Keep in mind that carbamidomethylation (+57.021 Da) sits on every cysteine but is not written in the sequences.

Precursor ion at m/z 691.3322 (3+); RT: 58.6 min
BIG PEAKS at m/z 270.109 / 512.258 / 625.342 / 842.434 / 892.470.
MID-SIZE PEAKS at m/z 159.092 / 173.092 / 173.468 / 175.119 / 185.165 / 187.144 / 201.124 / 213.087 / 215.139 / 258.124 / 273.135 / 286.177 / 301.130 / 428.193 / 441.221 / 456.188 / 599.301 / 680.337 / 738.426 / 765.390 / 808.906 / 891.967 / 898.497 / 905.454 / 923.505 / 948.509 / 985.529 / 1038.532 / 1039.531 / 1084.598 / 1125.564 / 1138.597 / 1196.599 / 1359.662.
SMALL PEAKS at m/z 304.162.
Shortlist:
#1 GPDWSGIYASDNAILAHER (99%)
Formula: C91H134N26O30; Calculated mass: 2070.9759 Da; Precursor error: -0.6 ppm; Intensity explained: 57%
Peak labels: 159.092 = imm. W | 175.119 = y_1 | 213.087 = int. PD | 270.109 = b_3 | 304.162 = y_2 | 428.193 = a_4 | 441.221 = y_3 | 456.188 = b_4 | 512.258 = y_4 | 625.342 = y_5 | 680.337 = y_12(2+) | 738.426 = y_6 | 765.390 = y_14(2+) | 808.906 = y_15(2+) | 923.505 = y_8 | 1038.532 = y_9 | 1039.531 = y_9+i | 1125.564 = y_10 | 1196.599 = y_11 | 1359.662 = y_12

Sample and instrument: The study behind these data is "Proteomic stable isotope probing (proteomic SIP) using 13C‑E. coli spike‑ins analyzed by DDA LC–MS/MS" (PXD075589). Sample details: organism: mouse gut microbiome with Escherichia coli spike-in; material: feces peptides spiked with E. coli peptides; treatment: 13C-labeled E. coli peptide spike-in; dose: 2 atom% 13C. Proteins were subjected to digestion with trypsin. Fragmentation was carried out by HCD, with Orbitrap Fusion as the instrument.